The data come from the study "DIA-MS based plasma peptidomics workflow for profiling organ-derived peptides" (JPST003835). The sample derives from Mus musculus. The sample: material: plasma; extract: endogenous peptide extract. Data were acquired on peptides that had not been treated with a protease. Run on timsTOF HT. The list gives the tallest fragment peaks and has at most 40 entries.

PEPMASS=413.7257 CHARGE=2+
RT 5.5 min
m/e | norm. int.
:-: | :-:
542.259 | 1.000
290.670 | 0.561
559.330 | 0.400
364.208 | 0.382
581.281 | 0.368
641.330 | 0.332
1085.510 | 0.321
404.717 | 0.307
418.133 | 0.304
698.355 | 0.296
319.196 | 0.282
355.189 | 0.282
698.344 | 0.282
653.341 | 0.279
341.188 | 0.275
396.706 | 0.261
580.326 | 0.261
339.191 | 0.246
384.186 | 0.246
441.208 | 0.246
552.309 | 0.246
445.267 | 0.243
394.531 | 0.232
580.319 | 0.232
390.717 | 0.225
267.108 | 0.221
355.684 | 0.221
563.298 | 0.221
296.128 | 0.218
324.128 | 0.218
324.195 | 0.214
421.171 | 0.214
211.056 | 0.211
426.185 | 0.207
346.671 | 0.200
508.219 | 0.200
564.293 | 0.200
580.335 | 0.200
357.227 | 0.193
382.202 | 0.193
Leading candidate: KGVTGHEV [99%]
Modifications: none
Elemental formula: C35H59N11O12
Calculated mass: 825.4345 Da
Mass error: +2.9 ppm
Intensity explained: 32%
Bond coverage: 7 of 7
Protein: Ceramide transfer protein (Cert1, Q9EQG9)
Organism: Mus musculus
Neutral mass: 825.437 Da
Marked peaks: 384.186 = y3+ | 441.208 = y4+ | 542.259 = y5+ | 641.330 = y6+ | 698.344 = y7+ | 580.319 = b6+ | 355.189 = b7++ | 563.298 = b6-NH3+ | 346.671 = b7-NH3++ | 404.717 = precursor-H2O++ | 324.128 = internal GHE